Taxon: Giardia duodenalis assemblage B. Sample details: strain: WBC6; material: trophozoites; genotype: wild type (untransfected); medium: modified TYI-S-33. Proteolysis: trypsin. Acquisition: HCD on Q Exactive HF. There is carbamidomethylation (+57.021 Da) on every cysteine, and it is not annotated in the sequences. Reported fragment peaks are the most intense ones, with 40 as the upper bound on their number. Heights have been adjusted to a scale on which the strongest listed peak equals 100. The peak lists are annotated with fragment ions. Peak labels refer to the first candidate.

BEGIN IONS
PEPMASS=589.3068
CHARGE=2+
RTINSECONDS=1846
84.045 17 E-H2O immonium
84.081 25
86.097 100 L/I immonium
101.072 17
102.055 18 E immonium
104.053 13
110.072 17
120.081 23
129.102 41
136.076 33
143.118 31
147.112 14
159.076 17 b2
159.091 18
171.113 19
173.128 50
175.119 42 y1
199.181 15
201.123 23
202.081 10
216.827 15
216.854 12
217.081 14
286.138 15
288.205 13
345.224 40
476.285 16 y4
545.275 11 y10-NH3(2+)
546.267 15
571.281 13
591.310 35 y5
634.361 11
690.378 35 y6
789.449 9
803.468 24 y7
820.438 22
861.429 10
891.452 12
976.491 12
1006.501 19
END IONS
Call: ASSELVDSLTR
ID confidence: firm
Error: +0.4 ppm
Matched intensity: 35%
Measured neutral mass: 1176.599 Da